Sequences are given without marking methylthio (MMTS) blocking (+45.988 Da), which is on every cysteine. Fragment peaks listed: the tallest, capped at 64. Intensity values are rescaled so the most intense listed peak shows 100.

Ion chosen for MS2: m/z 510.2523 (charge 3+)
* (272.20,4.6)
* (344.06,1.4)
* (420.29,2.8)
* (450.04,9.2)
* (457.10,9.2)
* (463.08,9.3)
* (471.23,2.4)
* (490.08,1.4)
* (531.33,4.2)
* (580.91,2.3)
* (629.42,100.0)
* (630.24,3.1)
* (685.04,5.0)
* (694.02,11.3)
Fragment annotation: 450.04 = y8^2, 531.33 = y9^2 +Y, 580.91 = y10^2 +V, 629.42 = y11^2 +P, 694.02 = y12^2 +E, 463.08 = y12^3, 272.20 = b3 +AAE, 685.04 = y12-H2O^2
Proposed peptides:
#1 AAEPVYPDAHPAYK [90%]
Elemental formula: C71H101N17O21
Calculated mass: 1527.7358 Da
Precursor error: -0.5 ppm
Cleavages seen: 5 of 13
Taxon: Bemisia tabaci

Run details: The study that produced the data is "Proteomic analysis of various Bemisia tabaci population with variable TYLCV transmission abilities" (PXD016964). Species of origin: Bemisia tabaci. Recorded for this sample: material: whole adult insects; medium: cotton seedlings. The digestion used trypsin. Instrument: LTQ Orbitrap Velos. Low-resolution MS/MS; allow 0.5 m/z on fragment masses.